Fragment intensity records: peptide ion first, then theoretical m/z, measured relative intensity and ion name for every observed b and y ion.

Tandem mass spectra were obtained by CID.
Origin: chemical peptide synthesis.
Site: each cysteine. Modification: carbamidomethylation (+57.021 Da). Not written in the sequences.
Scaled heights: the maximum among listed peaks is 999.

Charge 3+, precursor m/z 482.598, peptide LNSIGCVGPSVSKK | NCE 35
228.13	120	b2
315.17	20	b3
323.20	20	y6^2
351.71	20	y7^2
401.25	40	y8^2
509.77	310	y10^2
566.31	160	y11^2
609.83	999	y12^2
645.30	30	b6
666.85	150	y13^2
702.41	20	y7

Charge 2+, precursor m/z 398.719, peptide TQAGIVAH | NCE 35
156.08	30	y1
227.11	20	y2
230.11	529	b2
301.15	150	b3
326.18	80	y3
348.20	30	y7^2
358.17	10	b4
439.27	20	y4
471.26	30	b5
496.29	240	y5
567.32	999	y6
570.32	10	b6

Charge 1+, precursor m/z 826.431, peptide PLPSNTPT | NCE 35
395.23	10	b4
509.27	40	b5
610.32	250	b6
616.29	999	y6
707.37	20	b7
729.38	20	y7

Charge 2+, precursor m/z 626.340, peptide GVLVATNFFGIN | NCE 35
246.14	30	y2
270.18	160	b3
303.17	20	y3
369.25	250	b4
440.29	190	b5
450.23	150	y4
541.33	350	b6
597.30	310	y5
655.38	110	b7
711.35	330	y6
802.45	190	b8
812.39	380	y7
883.43	500	y8
949.51	110	b9
982.50	80	y9
1006.54	90	b10
1119.62	999	b11

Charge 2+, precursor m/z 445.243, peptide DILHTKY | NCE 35
182.08	416	y1
229.12	511	b2
274.64	83	y4^2
310.18	95	y2
331.19	595	y5^2
342.20	83	b3
354.71	71	b6^2
387.73	404	y6^2
411.22	321	y3
479.26	202	b4
548.28	725	y4
580.31	166	b5
661.37	999	y5
708.40	464	b6